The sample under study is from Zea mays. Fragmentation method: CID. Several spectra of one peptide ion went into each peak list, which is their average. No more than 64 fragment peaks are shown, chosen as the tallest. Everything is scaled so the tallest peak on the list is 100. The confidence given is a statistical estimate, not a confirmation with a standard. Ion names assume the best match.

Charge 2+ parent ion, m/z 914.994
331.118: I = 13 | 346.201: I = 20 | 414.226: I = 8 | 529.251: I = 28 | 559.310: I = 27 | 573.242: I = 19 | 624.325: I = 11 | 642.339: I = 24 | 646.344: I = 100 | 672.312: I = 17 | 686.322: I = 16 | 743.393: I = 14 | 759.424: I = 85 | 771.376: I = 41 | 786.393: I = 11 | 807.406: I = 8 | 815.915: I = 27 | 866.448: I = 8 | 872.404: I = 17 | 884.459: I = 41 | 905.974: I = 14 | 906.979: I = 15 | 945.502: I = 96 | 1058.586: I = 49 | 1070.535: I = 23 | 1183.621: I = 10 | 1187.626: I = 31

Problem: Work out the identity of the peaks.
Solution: 346.201 -> y3 +QAK, 559.310 -> y5 +NV, 646.344 -> y6 +S, 759.424 -> y7 +I, 945.502 -> y8 +W, 1058.586 -> y9 +L, 1187.626 -> y10 +E, 815.915 -> y14++, 414.226 -> b4, 529.251 -> b5 +D, 642.339 -> b6 +L, 771.376 -> b7 +E, 884.459 -> b8 +L, 1070.535 -> b9 +W, 1183.621 -> b10 +I, 807.406 -> y14-NH3++, 624.325 -> b6-H2O, 866.448 -> b8-H2O, 743.393 -> a7, 905.974 -> precursor-H2O++, 331.118 -> int(SQD)

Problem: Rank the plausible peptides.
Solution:
1. VVSQDLELWISNVQAK (99%)

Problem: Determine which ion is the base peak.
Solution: That peak, m/z 646.344, is y6: the last 6 residues (SNVQAK), charge 1+.

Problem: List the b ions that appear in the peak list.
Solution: b4, b5, b6, b7, b8, b9 and b10.

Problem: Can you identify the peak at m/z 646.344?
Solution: The peak at m/z 646.344 comes from y6, that is, the last 6 residues (SNVQAK), charge 1+.

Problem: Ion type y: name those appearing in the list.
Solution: y3, y5, y6, y7, y8, y9, y10 and y14.